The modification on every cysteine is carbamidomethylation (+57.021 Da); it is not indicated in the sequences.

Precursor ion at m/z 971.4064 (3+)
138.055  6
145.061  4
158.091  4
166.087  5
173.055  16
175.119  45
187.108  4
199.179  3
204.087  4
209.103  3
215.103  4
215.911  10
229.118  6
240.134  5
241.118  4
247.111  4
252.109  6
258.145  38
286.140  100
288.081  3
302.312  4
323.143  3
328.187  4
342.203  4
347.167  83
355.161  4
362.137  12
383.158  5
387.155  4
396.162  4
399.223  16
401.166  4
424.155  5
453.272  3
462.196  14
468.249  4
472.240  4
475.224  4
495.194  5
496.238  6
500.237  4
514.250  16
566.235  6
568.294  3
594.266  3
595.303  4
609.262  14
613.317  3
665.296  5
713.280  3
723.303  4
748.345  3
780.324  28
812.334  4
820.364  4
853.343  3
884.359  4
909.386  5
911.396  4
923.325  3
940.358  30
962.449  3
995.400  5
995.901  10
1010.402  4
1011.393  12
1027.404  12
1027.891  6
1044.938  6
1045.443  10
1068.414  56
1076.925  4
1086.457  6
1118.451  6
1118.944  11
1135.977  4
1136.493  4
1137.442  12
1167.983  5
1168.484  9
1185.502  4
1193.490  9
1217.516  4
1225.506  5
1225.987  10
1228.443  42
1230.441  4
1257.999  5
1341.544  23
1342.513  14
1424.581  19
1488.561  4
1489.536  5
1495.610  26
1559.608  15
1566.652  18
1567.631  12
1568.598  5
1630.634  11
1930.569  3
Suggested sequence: DGLLDVM[+15.9949]VGDNHAAM[+15.9949]LCGACGNFDGDR
Probability: 99%
Molecular formula: C116H182N36O44S4 | Precursor error: -0.7 ppm | Explained intensity: 71% | Bonds covered: 22 of 26 | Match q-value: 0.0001 | From protein: Mucin-2 (Fcgbpl1, E9PVG8) | Organism: Mus musculus
Fragment matches: {"b3": 286.140, "y3": 347.167, "y10": 1068.414, "y1": 175.119, "y11": 1228.443, "a3": 258.145, "y8": 940.358, "y7": 780.324, "y14-CH4SO": 1495.610, "y12": 1341.544, "b5": 514.250, "b4": 399.223, "b2": 173.055, "y14": 1559.608, "y5": 609.262, "y4": 462.196, "y19^2+": 1027.404, "y9": 1011.393, "int(DVM[+15.9949])": 362.137, "y15": 1630.634, "y20-CH4SO^2+ 13C": 1045.443, "y19-CH4SO^2+ 13C": 995.901, "b21-H2O^2+": 1086.457, "int(LD)": 229.118, "y20-CH4SO^2+": 1044.938, "int(NH)": 252.109, "b5-H2O": 496.238, "y19-CH4SO^2+": 995.400, "int(GDNH)": 424.155, "int(LDV)": 328.187, "y6": 723.303, "int(DV)": 215.103, "y1-NH3": 158.091, "y20^2+": 1076.925, "y16^2+": 884.359, "int(LDVM[+15.9949])": 475.224, "int(VM[+15.9949])": 247.111, "b6-H2O": 595.303, "int(DV-CO)": 187.108, "int(LLD)": 342.203, "a2": 145.061, "y13": 1488.561, "int(DGD)": 288.081, "b6": 613.317, "y8-NH3": 923.325, "int(HA)": 209.103, "int(NHA)": 323.143}

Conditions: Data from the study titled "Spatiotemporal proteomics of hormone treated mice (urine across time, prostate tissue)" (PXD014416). Sample species: Mus musculus. Sample details: material: prostate; treatment: untreated; time: 8 weeks. Protease for the digest: trypsin. Which instrument and fragmentation? Q Exactive and HCD.